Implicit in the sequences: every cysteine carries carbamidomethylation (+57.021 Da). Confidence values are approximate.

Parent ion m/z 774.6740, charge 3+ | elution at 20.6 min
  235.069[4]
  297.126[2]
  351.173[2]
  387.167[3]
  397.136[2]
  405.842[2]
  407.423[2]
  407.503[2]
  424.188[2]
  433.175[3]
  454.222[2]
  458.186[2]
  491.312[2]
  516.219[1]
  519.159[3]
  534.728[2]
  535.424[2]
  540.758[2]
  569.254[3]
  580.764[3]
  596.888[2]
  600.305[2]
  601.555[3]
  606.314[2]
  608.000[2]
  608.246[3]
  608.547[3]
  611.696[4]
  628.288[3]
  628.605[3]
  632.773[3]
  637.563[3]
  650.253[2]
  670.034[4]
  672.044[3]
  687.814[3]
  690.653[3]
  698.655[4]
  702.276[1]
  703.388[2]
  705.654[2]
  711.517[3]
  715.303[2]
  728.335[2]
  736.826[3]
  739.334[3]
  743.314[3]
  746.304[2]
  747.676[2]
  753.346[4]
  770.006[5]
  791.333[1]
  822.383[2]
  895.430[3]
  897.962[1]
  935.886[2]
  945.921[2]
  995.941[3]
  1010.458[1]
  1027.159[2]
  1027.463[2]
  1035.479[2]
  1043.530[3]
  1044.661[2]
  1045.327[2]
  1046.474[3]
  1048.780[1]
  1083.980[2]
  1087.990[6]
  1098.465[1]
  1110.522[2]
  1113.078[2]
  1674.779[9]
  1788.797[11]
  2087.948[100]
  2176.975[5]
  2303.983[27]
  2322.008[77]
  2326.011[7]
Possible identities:
  M(ox)SPTTDAAASHEVDASESEAATK: fairly high
Modified residues: oxidation on M1
Theoretical neutral mass: 2320.9965 Da
Error: +1.6 ppm
Share of listed intensity explained: 54%
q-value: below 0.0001
Protein: TetR-family transcriptional regulator (CCNA_02161, A0A0H3C9Q1)
Measured neutral mass: 2321.000 Da
Fragment matches: 606.314: y6, 822.383: y8, 1788.797: y18, 995.941: y20(2+), 2087.948: y21, 1087.990: y22(2+), 433.175: b4, 791.333: b8, 608.246: b12(2+), 715.303: b14(2+), 1035.479: y21-H2O(2+), 516.219: b5-H2O, 702.276: b7-H2O, 534.728: b11-H2O(2+), 753.346: precursor-CH4SO(3+), 2322.008: precursor

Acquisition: The sample was taken from Caulobacter vibrioides NA1000. The sample was digested using trypsin. Data acquired on timsTOF Pro.